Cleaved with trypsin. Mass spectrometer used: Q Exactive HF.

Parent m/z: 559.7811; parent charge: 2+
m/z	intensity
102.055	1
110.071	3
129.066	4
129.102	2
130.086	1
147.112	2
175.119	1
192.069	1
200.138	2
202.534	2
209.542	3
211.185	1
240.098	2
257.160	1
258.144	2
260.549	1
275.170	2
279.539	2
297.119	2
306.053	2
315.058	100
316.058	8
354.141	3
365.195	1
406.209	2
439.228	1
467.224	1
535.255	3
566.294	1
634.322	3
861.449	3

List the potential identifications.
EQGGLVEMQK
Estimated confidence: 99%

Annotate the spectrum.
102.055: a1; 129.102: y1-H2O; 130.086: y1-NH3; 147.112: y1; 240.098: b2-H2O; 257.160: y2-H2O; 258.144: y2-NH3; 275.170: y2; 297.119: b3-H2O; 354.141: b4-H2O; 406.209: y3; 467.224: b5-H2O; 535.255: y4; 566.294: b6-H2O; 634.322: y5; 861.449: y8

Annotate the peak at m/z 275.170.
mz=275.170; ion=y2; description=the last 2 residues (QK), charge 1+

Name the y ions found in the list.
y1, y2, y3, y4, y5 and y8.